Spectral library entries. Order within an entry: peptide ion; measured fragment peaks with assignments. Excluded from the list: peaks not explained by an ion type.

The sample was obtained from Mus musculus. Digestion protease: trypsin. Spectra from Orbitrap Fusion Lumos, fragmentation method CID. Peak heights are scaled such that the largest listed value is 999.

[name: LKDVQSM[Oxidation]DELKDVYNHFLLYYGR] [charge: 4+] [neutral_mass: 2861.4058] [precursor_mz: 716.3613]
picco 242.187: 55 (b2)
picco 395.206: 59 (y3)
picco 439.258: 41 (b4-NH3)
picco 534.788: 63 (y8 2+)
picco 558.270: 343 (y4)
picco 600.990: 89 (y14 3+)
picco 644.006: 36 (y15 3+)
picco 644.337: 48 (y15 3+ isotope)
picco 644.649: 366 (b16 3+)
picco 671.356: 577 (y5)
picco 688.094: 47 (y22 4+)
picco 693.671: 402 (b17 3+)
picco 700.363: 201 (prec-CH4SO 4+)
picco 700.614: 367 (prec-CH4SO 4+ isotope)
picco 700.864: 302 (prec-CH4SO 4+ 2nd isotope)
picco 722.877: 106 (y11 2+)
picco 723.378: 109 (y11 2+ isotope)
picco 731.366: 269 (b18 3+)
picco 760.374: 76 (y18 3+)
picco 769.061: 201 (b19 3+)
picco 780.390: 109 (y12 2+)
picco 784.440: 856 (y6)
picco 803.056: 90 (y19 3+)
picco 836.077: 100 (y20 3+)
picco 836.413: 192 (y20 3+ isotope)
picco 844.439: 69 (y13 2+)
picco 874.421: 999 (y21 3+)
picco 889.427: 46 (b15-NH3 2+)
picco 897.937: 223 (b15 2+)
picco 917.121: 36 (y22 3+)
picco 931.509: 312 (y7)
picco 933.440: 75 (b8)
picco 957.956: 70 (b16-NH3 2+)
picco 966.468: 181 (b16 2+)
picco 1023.015: 34 (y16 2+)
picco 1062.483: 91 (b9)
picco 1175.568: 55 (b10)
Chance of being right: 0.99

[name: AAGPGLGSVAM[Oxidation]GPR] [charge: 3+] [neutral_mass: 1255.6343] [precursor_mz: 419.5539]
picco 175.120: 232 (y1)
picco 200.104: 39 (b3)
picco 238.619: 138 (y4 2+)
picco 272.173: 100 (y2)
picco 274.138: 361 (y5 2+)
picco 297.157: 49 (b4)
picco 323.672: 173 (y6 2+)
picco 329.195: 556 (y3)
picco 354.179: 39 (b5)
picco 367.189: 109 (y7 2+)
picco 372.196: 85 (y12 3+)
picco 386.694: 108 (y8-H2O 2+)
picco 395.699: 944 (y8 2+)
picco 398.221: 74 (prec-CH4SO 3+)
picco 452.241: 28 (y9 2+)
picco 467.263: 604 (b6)
picco 476.231: 534 (y4)
picco 520.273: 70 (y11-H2O 2+)
picco 524.285: 73 (b7)
picco 529.279: 92 (y11 2+)
picco 547.268: 999 (y5)
picco 548.784: 590 (y12-H2O 2+)
picco 557.790: 466 (y12 2+)
picco 584.303: 42 (y13-H2O 2+)
picco 593.307: 168 (y13 2+)
picco 611.317: 186 (b8)
picco 646.337: 77 (y6)
picco 692.375: 85 (b9-H2O)
picco 710.386: 238 (b9)
picco 763.412: 39 (b10-H2O)
picco 781.423: 77 (b10)
Chance of being right: 0.99